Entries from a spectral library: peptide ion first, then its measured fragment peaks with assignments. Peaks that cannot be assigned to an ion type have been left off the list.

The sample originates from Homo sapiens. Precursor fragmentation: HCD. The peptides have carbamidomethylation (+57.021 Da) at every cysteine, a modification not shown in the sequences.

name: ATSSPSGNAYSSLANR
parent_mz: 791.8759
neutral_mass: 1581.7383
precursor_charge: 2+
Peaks
peak 145.097 I=7 [a2]
peak 155.082 I=3 [b2-H2O]
peak 173.092 I=20 [b2]
peak 175.119 I=6 [y1]
peak 242.114 I=14 [b3-H2O]
peak 289.162 I=20 [y2]
peak 329.146 I=36 [b4-H2O]
peak 330.144 I=5 [internal SGNA]
peak 347.155 I=4 [b4]
peak 356.156 I=4 [internal PSGN]
peak 360.199 I=31 [y3]
peak 473.283 I=14 [y4]
peak 560.317 I=22 [y5]
peak 618.804 I=22 [y12++]
peak 647.345 I=57 [y6]
peak 810.410 I=43 [y7]
peak 881.445 I=23 [y8]
peak 995.491 I=14 [y9]
peak 1052.518 I=17 [y10]
peak 1139.551 I=7 [y11]
peak 1236.598 I=100 [y12]
Conf.: 0.99